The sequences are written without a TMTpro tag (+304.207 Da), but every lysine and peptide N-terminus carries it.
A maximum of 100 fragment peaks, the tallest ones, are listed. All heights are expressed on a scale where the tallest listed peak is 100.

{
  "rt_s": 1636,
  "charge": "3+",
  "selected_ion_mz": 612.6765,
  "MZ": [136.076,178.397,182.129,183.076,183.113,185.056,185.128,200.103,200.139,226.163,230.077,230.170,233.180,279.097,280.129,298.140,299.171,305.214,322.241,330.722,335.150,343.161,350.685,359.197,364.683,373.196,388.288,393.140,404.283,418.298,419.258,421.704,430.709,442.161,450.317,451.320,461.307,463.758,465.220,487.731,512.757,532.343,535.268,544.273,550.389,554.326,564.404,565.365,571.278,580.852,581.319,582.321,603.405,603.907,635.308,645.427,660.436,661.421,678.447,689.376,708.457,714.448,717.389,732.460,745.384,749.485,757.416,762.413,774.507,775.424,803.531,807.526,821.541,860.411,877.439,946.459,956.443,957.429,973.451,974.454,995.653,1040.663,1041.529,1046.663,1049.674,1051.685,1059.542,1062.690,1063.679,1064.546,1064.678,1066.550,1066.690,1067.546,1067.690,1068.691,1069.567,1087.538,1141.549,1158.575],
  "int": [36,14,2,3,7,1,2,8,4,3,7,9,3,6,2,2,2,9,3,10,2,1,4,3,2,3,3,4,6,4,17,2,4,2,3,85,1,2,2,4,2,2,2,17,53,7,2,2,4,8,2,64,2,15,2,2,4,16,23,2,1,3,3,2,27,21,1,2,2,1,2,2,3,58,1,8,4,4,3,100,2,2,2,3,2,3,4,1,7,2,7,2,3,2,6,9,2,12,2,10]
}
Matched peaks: y1 +K 451.320, y1++ 226.163, y2 +V 550.389, y3 +Q 678.447, y4 +A 749.485, b1 +N 419.258, b2 +Y 582.321, b3 +Y 745.384, b4 +D 860.411, b5 +N 974.454, b6 +L 1087.538, b7 +A 1158.575, y3-H2O 660.436, y3-NH3 661.421, y4-NH3 732.460, b5-H2O 956.443, b5-NH3 957.429, b7-NH3 1141.549, a2 554.326, a3 717.389, a5 946.459, a6 1059.542, int LA 185.128, int AQ 200.103, int DN 230.077, int YD 279.097, int NLA 299.171, int DNL 343.161, int YDN 393.140, int YYD 442.161, immonium Y 136.076, whole tag 305.214
Sequences that fit:
#1 NYYDNLAQVK (prob. 0.99)
Molecular formula: C71[13C]14H132N16[15N]4O24 | Theoretical neutral mass: 1835.0074 Da | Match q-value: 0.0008 | Species: Saccharomyces cerevisiae | Residues whose order the peaks leave open: none

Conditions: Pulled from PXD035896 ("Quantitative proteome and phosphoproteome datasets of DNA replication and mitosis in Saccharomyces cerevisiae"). Origin (species): Saccharomyces cerevisiae. The study profiles proteome and phosphoproteome changes during S-phase progression and mitotic arrest in budding yeast. Triplicate cultures were synchronized in G1 with alpha factor and released into fresh medium (harvested at 30 and 40 min, early and late S-phase) or into nocodazole (harvested at 90 min, mitotic arrest). Samples were multiplexed with TMT isobaric tags. Experimental condition: strain: W303; material: cells; genotype: wild type; medium: YEPD (yeast extract, peptone, glucose); method: TMT isobaric labelling. The sample was digested using trypsin. Method used for fragmentation: HCD.